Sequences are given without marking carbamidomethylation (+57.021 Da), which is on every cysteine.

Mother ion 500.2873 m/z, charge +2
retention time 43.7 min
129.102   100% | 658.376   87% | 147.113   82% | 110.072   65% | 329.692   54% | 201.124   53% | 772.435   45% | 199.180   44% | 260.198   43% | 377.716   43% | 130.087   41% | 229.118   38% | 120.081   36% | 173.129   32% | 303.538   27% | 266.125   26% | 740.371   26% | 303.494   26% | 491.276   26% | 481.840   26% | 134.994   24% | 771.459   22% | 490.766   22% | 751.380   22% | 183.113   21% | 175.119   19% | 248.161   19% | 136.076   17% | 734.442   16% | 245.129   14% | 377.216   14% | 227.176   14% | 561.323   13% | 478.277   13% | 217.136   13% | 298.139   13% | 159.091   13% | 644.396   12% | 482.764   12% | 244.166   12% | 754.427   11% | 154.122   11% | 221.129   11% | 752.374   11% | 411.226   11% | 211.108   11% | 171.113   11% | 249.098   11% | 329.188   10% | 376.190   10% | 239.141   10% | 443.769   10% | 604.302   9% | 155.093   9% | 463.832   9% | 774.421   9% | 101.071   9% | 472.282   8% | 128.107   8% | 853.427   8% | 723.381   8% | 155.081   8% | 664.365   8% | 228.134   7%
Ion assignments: 147.113 [y1+ +K], 260.198 [y2+ +L], 734.442 [y6+], 266.125 [b2+ +HQ], 478.277 [b4+ +VI], 740.371 [b6+ +FD], 129.102 [y1-H2O+], 130.087 [y1-NH3+], 249.098 [b2-NH3+], 491.276 [prec-H2O++], 101.071 [Imm-Q], 110.072 [Imm-H], 120.081 [Imm-F]
ID: HQVIFDLK - highly likely
Formula: C47H74N12O12
Calculated monoisotopic mass: 998.5549 Da
Mass error: +5.1 ppm
Bonds covered: 4 of 7
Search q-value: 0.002
Protein: Dabb family protein (KB449_21855, A0ABT6TL76)
Precursor neutral mass: 998.560 Da
Residues the ladder does not order: H1-Q2, V3-I4, F5-D6

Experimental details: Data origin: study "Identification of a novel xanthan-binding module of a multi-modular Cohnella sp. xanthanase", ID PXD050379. This sample is of Cohnella sp. origin. Recorded for this sample: strain: 56 VKM B-36720; genome: JAZDQE000000000; material: culture supernatant (secretome); extract: in-gel tryptic digest. enzyme=trypsin. Acquired on Q Exactive HF with HCD.